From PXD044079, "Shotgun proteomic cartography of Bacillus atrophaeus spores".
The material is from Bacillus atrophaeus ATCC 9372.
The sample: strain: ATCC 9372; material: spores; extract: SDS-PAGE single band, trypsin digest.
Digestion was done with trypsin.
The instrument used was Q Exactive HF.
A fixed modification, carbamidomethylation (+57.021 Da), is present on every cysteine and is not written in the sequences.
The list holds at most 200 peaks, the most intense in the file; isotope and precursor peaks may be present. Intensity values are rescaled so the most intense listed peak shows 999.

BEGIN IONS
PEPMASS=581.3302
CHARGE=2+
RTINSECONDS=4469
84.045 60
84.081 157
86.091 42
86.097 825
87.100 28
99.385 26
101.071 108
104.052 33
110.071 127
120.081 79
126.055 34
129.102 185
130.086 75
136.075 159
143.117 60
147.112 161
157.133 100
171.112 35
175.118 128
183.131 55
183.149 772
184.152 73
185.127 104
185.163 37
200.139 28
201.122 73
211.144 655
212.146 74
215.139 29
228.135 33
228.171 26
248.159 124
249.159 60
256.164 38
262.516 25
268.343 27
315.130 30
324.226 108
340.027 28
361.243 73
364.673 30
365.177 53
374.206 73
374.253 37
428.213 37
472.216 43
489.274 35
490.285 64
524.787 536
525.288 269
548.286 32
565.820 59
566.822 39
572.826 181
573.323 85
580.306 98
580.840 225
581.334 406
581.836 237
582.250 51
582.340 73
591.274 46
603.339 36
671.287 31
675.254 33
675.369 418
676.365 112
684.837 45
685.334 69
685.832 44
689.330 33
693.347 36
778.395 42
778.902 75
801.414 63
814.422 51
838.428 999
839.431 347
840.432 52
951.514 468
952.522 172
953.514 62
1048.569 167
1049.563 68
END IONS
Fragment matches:
147.112,y1
248.159,y2
361.243,y3
490.285,y4
675.369,y6
838.428,y7
951.514,y8
1048.569,y9
524.787,y9++
211.144,b2
324.226,b3
801.414,b7
129.102,y1-H2O
130.086,y1-NH3
183.149,a2
215.139,int LT
315.130,int GQE
374.206,int PLY
428.213,int GQEL
84.045,E-H2O immonium
84.081,K-NH3 immonium
86.097,L/I immonium
101.071,Q immonium
136.075,Y immonium
87.100,L/I immonium 13C
184.152,a2 13C
212.146,b2 13C
525.288,y9++ 13C
839.431,y7 13C
840.432,y7 13C2
952.522,y8 13C
1049.563,y9 13C
Peptide: LPLYGQELTK
Confidence: 99%
Mods: none
Precursor mass error: +1.5 ppm
Matched intensity: 67%
Backbone bonds with an ion: 8 of 9
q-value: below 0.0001
From protein: Aminomethyltransferase (gcvT, A0ABN3ZFM5)
Organism: Bacillus atrophaeus
Neutral mass: 1160.646 Da